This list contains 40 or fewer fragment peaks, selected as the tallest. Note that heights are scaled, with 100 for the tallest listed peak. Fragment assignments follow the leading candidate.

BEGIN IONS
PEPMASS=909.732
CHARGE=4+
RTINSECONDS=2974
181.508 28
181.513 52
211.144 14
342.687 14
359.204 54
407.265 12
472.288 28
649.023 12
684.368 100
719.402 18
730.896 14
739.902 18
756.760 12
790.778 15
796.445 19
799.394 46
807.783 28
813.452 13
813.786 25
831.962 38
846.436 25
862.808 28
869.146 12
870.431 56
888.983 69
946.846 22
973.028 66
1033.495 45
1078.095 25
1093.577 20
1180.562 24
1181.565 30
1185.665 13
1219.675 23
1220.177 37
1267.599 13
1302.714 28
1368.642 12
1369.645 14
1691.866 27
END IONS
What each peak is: [(211.14, "internal-PI"), (342.69, "y6++"), (359.20, "y3"), (472.29, "y4"), (649.02, "b18+++"), (684.37, "y6"), (730.90, "b13-H2O++"), (739.90, "b13++"), (756.76, "b21+++"), (796.45, "b14++"), (799.39, "y7"), (831.96, "b15++"), (846.44, "y15++"), (870.43, "y8"), (888.98, "b16++"), (973.03, "b18++"), (1033.50, "y9"), (1078.10, "b20++"), (1180.56, "y10"), (1181.57, "y10 isotope"), (1219.68, "b10"), (1220.18, "b23-NH3++"), (1267.60, "y11"), (1302.71, "b11-H2O"), (1368.64, "y12"), (1369.65, "y12 isotope"), (1691.87, "y15")]
Hits:
* RKDIDHVIIETTGLANPAPIITSFYADPDLPSR	99%
Chemical formula: C163H259N43O51
Calculated mass: 3634.8995 Da
Intensity explained: 75%
Bonds covered: 16 of 32
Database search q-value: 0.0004
Protein match: CobW C-terminal domain-containing protein (CHLRE_16g692901v5, A0A2K3CSE2)
Organism: Chlamydomonas reinhardtii
Neutral mass: 3634.899 Da
Residues whose order the peaks leave open: R1-E10, T11-G13, P17-A18, P19-I20, P28-D29, P31-R33

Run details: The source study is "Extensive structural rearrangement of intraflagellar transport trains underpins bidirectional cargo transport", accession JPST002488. This sample is of Chlamydomonas reinhardtii origin. Sample conditions: strain: CC-4422 (dhc1b-3, mt+); genotype: dhc1b-3 temperature-sensitive dynein-2 heavy chain mutant; material: cilia; treatment: 34 °C for 10 hours, in situ DSSO cross-linking; medium: Tris-acetate-phosphate (TAP); extract: DSSO cross-linked peptides, size exclusion chromatography fraction; fraction: SEC A4. Cleaved with trypsin. Acquired on Orbitrap Eclipse.